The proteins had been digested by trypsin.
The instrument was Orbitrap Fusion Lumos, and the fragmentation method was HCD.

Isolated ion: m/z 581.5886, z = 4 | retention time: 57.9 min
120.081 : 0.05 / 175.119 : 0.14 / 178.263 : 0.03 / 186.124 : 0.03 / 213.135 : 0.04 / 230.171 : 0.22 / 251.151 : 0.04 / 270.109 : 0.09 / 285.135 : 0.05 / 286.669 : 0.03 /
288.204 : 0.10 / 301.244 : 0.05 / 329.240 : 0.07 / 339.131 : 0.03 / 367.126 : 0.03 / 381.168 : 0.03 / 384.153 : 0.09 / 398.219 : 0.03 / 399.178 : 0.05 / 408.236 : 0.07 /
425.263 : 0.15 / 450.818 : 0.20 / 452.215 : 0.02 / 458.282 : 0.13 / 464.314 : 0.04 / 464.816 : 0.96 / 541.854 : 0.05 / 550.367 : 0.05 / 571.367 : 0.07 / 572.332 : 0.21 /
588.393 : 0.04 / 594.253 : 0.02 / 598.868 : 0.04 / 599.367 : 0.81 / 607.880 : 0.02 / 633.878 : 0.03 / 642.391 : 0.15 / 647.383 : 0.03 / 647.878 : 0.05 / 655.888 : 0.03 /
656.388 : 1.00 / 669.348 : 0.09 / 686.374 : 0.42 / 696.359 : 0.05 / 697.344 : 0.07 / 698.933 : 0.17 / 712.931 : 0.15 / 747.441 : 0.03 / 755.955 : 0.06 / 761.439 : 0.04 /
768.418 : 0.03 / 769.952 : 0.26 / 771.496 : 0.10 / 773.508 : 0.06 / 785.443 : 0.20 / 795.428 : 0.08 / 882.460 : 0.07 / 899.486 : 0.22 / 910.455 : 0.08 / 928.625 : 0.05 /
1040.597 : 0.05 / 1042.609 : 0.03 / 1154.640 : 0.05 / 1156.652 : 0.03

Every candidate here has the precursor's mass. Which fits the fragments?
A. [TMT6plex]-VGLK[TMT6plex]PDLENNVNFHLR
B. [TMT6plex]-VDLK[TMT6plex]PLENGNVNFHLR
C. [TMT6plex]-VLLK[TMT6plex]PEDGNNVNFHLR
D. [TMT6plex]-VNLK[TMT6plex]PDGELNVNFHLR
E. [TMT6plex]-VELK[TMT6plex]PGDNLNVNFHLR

E, namely [TMT6plex]-VELK[TMT6plex]PGDNLNVNFHLR.

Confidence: high, 99%
Ion assignments: b(8)++ 656.388 | b(4)++ 464.816 | b(7)++ 599.367 | y(5) 686.374 | b(10)++ 769.952 | tag ion 230.171 | y(7) 899.486 | y(4) 572.332 | y(6) 785.443 | y(3) 425.263 | b(9)++ 712.931 | y(1) 175.119 | b(2) 458.282 | y(2) 288.204 | y(5)-NH3 669.348 | int(PGDN) 384.153 | int(PGD) 270.109 | b(3) 571.367 | b(1) 329.240 | y(3)-NH3 408.236 | y(7)-NH3 882.460 | int(NFH) 399.178 | imm F 120.081 | int(FH) 285.135 | b(6)++ 541.854 | a(1) 301.244 | b(8)-NH3++ 647.878 | b(4) 928.625 | b(10)-NH3++ 761.439 | int(HL) 251.151 | y(3)++ 213.135 | b(8)-H2O++ 647.383 | y(6)-NH3 768.418 | y(4)++ 286.669 | int(FHL) 398.219